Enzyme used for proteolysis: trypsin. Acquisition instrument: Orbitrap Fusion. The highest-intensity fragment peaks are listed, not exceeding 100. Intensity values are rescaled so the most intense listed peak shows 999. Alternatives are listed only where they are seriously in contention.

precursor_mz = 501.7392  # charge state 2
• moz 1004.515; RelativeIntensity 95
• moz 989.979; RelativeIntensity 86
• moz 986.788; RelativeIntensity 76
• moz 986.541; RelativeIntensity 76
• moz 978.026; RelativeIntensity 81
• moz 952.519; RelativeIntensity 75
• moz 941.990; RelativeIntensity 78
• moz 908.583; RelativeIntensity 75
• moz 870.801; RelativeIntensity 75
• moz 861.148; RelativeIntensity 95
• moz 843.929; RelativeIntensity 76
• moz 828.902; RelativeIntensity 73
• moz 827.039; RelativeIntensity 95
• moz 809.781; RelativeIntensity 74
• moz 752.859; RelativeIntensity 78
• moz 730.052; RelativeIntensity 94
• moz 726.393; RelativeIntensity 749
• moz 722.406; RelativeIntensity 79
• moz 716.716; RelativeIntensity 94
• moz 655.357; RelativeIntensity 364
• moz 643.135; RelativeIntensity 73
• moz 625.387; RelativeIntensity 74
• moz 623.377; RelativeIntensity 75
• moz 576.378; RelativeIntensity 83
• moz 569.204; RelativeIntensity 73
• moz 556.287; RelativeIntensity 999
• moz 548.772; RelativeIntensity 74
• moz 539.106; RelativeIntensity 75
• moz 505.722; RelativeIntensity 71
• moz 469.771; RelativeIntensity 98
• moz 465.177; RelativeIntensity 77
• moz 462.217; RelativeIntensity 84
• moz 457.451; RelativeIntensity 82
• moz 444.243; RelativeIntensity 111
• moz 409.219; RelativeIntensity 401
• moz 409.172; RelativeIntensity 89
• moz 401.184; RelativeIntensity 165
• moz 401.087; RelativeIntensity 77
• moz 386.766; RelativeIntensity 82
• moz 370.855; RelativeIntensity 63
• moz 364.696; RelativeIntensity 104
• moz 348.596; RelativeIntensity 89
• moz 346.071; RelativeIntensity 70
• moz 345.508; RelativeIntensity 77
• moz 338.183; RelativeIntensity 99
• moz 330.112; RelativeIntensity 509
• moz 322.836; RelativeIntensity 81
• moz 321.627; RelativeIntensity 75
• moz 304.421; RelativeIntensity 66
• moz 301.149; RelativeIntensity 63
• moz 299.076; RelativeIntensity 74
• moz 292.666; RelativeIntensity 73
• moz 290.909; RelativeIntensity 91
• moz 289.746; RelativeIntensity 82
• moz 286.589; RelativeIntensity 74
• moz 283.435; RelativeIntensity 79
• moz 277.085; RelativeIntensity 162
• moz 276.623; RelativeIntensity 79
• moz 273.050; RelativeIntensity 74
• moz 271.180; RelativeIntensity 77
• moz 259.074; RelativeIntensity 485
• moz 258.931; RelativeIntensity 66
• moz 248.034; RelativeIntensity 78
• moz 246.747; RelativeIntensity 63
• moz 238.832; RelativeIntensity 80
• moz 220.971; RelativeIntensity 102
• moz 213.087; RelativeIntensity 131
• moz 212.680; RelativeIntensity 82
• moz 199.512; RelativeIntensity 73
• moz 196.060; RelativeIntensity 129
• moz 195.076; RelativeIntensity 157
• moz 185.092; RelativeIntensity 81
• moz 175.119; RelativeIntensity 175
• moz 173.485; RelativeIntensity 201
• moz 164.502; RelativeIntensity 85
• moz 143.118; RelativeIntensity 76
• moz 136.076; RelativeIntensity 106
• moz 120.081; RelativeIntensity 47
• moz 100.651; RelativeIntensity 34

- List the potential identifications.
  EM[Oxidation]AVFAYR
Estimated probability: 99%

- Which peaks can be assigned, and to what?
  120.081 -> imm F, 136.076 -> imm Y, 175.119 -> y1, 213.087 -> b2-CH4SO, 259.074 -> b2-H2O, 277.085 -> b2, 330.112 -> b3-H2O, 338.183 -> y2, 409.219 -> y3, 556.287 -> y4, 655.357 -> y5, 726.393 -> y6

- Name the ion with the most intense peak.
  The signal at m/z 556.287 is annotated y4: the last 4 residues (FAYR), charge 1+.

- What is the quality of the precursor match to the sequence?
  The m/z should be 501.7393 in theory, so the error is -0.2 ppm.

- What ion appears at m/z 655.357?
  What appears at m/z 655.357 is y5, namely the last 5 residues (VFAYR), charge 1+.

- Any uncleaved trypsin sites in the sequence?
  No missed cleavages.